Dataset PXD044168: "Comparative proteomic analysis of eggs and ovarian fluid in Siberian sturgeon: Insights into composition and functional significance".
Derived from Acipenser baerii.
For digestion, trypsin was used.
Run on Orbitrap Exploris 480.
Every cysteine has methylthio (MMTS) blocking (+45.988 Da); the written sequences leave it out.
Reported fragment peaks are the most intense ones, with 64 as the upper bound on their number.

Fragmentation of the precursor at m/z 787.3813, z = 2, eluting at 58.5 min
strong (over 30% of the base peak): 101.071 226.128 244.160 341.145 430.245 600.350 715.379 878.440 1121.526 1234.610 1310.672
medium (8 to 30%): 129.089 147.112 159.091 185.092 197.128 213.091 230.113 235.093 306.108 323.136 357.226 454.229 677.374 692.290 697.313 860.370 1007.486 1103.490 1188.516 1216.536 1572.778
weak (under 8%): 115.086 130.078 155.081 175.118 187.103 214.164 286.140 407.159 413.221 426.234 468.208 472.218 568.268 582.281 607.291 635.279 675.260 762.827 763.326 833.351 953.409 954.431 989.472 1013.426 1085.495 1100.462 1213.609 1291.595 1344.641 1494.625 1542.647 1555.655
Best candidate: DPQINEYNGIWPK (confidence 99%)
Modifications: none; Theoretical neutral mass: 1572.7573 Da; Error: -5.8 ppm; Measured neutral mass: 1572.748 Da; Order not shown by the fragments: D1-Q3, G9-I10, W11-P12
Fragment assignments:
mz,ion
147.112,y1
430.245,y3
600.350,y5
341.145,b3
454.229,b4
568.268,b5
697.313,b6
860.370,b7
413.221,y3-NH3
989.472,y8-NH3
323.136,b3-H2O
1013.426,b9-H2O
185.092,a2
426.234,a4
407.159,int NEY
101.071,imm Q
159.091,imm W